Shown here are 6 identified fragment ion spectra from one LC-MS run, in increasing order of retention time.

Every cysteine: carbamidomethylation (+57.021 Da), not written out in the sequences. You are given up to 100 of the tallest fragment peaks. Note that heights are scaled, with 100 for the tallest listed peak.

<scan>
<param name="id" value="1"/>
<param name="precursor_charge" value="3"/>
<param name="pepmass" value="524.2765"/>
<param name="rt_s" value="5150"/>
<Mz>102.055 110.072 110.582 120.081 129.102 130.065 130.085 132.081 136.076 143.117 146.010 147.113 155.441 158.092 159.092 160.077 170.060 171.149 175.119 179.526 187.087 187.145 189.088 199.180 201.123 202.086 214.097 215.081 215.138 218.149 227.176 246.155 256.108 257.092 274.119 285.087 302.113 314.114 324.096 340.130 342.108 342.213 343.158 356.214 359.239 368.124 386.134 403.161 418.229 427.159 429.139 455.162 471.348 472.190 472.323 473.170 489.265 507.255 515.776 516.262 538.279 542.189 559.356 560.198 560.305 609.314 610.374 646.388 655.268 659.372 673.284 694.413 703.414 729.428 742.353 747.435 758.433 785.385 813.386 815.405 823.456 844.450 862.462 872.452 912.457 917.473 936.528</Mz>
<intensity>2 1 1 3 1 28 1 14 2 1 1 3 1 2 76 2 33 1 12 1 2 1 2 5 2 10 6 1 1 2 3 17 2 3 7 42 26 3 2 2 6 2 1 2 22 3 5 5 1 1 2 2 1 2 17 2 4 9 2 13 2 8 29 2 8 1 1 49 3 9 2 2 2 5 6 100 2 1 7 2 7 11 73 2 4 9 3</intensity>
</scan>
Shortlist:
* HFGITADAVVAAAEAK [good, 90%]
Observed mass: 1569.808 Da
Fragment ions: y1 147.113 | y2 218.149 | y4 418.229 | y5 489.265 | y6 560.305 | y7 659.372 | y8 758.433 | b7 742.353 | b8 813.386 | b9 912.457 | y1-H2O 129.102 | y1-NH3 130.085 | y2-NH3 201.123 | b5-H2O 538.279 | b6-H2O 609.314 | immonium E 102.055 | immonium H 110.072 | immonium F 120.081
Likely also present: WDTSSLLAR [z=2] - y1 175.119 | y2 246.155 | b2 302.113 | y3 359.239 | b3 403.161 | y4 472.323 | y5 559.356 | y6 646.388 | y7 747.435 | y8 862.462

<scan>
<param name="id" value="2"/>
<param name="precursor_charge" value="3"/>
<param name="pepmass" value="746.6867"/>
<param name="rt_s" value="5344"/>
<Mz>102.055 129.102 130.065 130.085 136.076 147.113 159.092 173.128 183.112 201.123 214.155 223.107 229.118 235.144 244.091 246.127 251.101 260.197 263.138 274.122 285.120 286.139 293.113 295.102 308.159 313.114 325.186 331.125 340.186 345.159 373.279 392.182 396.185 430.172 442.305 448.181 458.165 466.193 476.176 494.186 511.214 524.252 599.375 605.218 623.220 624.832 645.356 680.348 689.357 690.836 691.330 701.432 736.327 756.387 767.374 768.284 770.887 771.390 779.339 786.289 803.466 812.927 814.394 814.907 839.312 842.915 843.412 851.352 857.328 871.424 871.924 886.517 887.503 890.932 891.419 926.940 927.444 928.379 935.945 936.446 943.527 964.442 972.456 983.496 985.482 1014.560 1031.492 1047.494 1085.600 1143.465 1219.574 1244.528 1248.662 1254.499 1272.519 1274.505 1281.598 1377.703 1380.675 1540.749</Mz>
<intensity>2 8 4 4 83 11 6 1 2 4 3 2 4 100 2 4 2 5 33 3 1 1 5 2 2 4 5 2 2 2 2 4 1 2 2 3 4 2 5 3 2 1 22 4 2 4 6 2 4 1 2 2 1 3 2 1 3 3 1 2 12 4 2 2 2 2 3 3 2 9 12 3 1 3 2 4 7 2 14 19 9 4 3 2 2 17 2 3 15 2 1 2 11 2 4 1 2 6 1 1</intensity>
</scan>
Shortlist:
* THEQTTAAERQTTFNDM[+15.9949]IK [good, 90%]
Observed mass: 2237.038 Da
Fragment ions: y1 147.113 | y2 260.197 | y6++ 392.182 | y8 985.482 | y13 1540.749 | y13++ 770.887 | y15++ 871.924 | y16++ 935.945 | y1-H2O 129.102 | y1-NH3 130.085 | y11-H2O 1380.675 | y11-H2O++ 690.836 | y11-NH3++ 691.330 | y16-H2O++ 926.940 | y16-NH3++ 927.444 | immonium E 102.055 | y13++ isotope 771.390 | y16++ isotope 936.446
Likely also present: NPIPPTM[+15.9949]WSYNDAVVDDKYDPDASKK [z=4] - b3 325.186 | y6 645.356 | b7 767.374 | y11 1281.598

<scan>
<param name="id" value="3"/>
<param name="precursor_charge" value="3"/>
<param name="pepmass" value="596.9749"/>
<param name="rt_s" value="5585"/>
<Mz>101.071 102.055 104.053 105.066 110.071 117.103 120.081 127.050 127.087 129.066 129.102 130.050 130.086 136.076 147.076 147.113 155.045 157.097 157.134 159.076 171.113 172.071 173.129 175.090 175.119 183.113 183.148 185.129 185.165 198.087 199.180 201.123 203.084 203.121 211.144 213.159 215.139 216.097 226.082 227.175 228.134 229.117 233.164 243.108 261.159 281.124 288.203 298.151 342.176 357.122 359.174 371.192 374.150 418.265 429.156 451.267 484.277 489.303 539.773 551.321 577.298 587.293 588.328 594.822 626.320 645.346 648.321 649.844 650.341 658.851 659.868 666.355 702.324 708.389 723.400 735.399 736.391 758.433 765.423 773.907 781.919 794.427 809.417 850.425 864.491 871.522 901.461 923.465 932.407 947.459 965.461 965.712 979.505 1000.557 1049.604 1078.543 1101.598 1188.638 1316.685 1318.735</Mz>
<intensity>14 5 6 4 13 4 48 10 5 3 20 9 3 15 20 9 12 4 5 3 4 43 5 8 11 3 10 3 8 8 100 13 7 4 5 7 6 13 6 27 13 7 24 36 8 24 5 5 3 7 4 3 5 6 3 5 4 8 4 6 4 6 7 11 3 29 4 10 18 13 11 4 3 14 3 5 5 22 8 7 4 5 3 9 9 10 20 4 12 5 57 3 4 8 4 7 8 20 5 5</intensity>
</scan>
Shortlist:
* GNAMVQSTEILGHYLR [firm, 99%]
Observed mass: 1787.903 Da
Fragment ions: y1 175.119 | y2 288.203 | y3 451.267 | y4 588.328 | y5 645.346 | y6 758.433 | y7 871.522 | y8 1000.557 | y9 1101.598 | y10 1188.638 | y10++ 594.822 | y11 1316.685 | y11++ 658.851 | y12++ 708.389 | y13++ 773.907 | y14++ 809.417 | b2 172.071 | b3 243.108 | b4 374.150 | y11-H2O++ 649.844 | y11-NH3++ 650.341 | b2-NH3 155.045 | b3-NH3 226.082 | b4-NH3 357.122 | int. MVQ 359.174 | immonium Q 101.071 | immonium E 102.055 | immonium M 104.053 | immonium H 110.071 | immonium Y 136.076
Likely also present: LIDDM[+15.9949]VASALK [z=2] - y1 147.113 | b2 227.175 | y4 418.265 | y5 489.303 | y9 965.461 | y10 1078.543

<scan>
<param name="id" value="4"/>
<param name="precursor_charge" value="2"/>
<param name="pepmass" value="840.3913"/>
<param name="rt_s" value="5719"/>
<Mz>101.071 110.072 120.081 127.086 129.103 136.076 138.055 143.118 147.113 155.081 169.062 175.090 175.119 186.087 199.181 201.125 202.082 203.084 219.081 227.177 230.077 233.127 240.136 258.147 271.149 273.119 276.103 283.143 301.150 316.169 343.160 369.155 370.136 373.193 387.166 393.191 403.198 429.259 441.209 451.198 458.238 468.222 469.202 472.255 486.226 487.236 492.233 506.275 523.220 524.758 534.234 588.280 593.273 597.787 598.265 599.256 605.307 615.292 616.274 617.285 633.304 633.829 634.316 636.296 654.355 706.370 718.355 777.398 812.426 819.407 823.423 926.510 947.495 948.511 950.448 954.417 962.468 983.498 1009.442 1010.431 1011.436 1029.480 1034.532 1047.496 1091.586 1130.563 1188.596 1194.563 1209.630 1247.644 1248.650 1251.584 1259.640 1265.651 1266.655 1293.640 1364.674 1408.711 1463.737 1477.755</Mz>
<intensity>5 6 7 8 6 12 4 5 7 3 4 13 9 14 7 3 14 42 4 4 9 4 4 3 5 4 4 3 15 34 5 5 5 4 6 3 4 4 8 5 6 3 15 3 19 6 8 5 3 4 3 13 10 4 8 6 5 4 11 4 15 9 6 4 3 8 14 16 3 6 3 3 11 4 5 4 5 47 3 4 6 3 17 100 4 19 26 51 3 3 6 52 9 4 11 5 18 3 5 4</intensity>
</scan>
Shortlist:
* GQSNVFPMTPDLAM[+15.9949]R [good, 90%]
Observed mass: 1678.768 Da
Fragment ions: y1 175.119 | y3 393.191 | y4 506.275 | y6 718.355 | y7 819.407 | y8 950.448 | y9 1047.496 | y10 1194.563 | y10++ 597.787 | y11 1293.640 | b2 186.087 | b3 273.119 | b4 387.166 | b5 486.226 | b6 633.304 | y6-CH4SO 654.355 | y9-CH4SO 983.498 | y9-H2O 1029.480 | y10-CH4SO 1130.563 | b2-NH3 169.062 | b4-H2O 369.155 | b4-NH3 370.136 | b5-H2O 468.222 | b5-NH3 469.202 | b6-H2O 615.292 | b6-NH3 616.274 | a5 458.238 | a6 605.307 | int. SNV 301.150 | immonium Q 101.071 | immonium F 120.081

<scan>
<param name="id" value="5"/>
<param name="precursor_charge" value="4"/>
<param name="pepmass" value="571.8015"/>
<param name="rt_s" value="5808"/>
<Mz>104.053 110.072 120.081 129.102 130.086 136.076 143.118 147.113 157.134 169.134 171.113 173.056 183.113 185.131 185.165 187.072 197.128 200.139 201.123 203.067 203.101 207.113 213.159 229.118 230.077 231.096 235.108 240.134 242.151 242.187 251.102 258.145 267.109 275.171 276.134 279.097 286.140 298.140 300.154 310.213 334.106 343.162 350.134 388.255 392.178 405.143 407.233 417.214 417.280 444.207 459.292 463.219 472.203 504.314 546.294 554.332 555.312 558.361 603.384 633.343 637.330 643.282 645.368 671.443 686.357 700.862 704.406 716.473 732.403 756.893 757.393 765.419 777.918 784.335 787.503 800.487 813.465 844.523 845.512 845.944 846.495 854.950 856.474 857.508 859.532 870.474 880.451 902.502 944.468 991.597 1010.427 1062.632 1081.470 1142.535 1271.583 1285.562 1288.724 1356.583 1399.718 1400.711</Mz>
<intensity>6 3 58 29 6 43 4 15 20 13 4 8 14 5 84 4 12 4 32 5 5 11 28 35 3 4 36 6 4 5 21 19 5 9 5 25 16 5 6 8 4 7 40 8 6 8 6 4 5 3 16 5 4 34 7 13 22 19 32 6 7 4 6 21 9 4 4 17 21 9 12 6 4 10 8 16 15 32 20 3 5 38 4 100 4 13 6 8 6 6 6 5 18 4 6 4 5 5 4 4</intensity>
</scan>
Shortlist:
* VLSDMAIHEPEAFGALVSAAKK [good, 90%]
Observed mass: 2283.177 Da
Fragment ions: y1 147.113 | y4 417.280 | y5 504.314 | y6 603.384 | y7 716.473 | y8 787.503 | y9 844.523 | y10 991.597 | y11 1062.632 | y13 1288.724 | y15++ 777.918 | b2 213.159 | y1-H2O 129.102 | y1-NH3 130.086 | a2 185.165 | int. VSA-H2O 240.134 | int. GAL 242.151 | int. VSA 258.145 | int. AFG 276.134 | int. PEA 298.140 | int. SDM 334.106 | int. SDMA 405.143 | immonium M 104.053 | immonium H 110.072 | immonium F 120.081

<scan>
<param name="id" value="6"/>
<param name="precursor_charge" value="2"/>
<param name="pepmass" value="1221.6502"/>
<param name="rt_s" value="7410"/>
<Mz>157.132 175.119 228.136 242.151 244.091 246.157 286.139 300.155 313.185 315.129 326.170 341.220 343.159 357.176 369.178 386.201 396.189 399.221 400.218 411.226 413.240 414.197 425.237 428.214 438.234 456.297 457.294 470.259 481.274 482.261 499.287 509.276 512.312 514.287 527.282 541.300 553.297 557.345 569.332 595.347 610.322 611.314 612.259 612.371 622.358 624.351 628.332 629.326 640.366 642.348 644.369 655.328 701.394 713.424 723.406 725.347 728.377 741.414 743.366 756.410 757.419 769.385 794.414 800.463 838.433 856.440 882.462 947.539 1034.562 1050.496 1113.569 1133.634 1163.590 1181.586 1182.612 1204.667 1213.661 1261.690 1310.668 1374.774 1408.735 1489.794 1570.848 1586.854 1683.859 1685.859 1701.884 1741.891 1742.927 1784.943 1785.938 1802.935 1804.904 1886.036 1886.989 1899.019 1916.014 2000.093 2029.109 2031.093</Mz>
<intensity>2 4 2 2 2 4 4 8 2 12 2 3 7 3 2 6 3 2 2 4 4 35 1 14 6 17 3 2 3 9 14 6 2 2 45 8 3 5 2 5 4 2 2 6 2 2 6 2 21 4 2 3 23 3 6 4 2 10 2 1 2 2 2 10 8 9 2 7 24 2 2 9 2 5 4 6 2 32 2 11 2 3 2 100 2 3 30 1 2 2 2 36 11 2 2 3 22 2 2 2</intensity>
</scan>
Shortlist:
* GAVDAILTDPDIGAVSFVGSTPIAR [firm, 99%]
Observed mass: 2441.286 Da
Fragment ions: y1 175.119 | y2 246.157 | y4 456.297 | y5 557.345 | y6 644.369 | y7 701.394 | y8 800.463 | y9 947.539 | y10 1034.562 | y11 1133.634 | y12 1204.667 | y13 1261.690 | y14 1374.774 | y15 1489.794 | y16 1586.854 | y17 1701.884 | y18 1802.935 | y19 1916.014 | y20 2029.109 | b3 228.136 | b4 343.159 | b5 414.197 | b6 527.282 | b7 640.366 | b8 741.414 | b9 856.440 | b15 1408.735 | b18 1741.891 | y17-H2O 1683.859 | b5-H2O 396.189 | b6-H2O 509.276 | b7-H2O 622.358 | b8-H2O 723.406 | b9-H2O 838.433 | b11-H2O 1050.496 | b12-H2O 1163.590 | a5 386.201 | a6 499.287 | a7 612.371 | a8 713.424 | int. IGA 242.151 | int. AVD 286.139 | int. DAI 300.155 | int. PDI 326.170 | int. IGAV 341.220 | int. AVDA 357.176 | int. VDAI 399.221 | int. DAIL 413.240 | int. PDIGAV 553.297

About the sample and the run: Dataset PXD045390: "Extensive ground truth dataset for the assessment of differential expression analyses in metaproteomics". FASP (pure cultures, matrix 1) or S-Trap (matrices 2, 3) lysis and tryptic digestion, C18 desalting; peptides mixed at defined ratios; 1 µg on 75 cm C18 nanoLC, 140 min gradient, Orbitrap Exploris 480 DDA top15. The digesting enzyme was trypsin. Acquisition details: instrument Orbitrap Exploris 480, fragmentation HCD.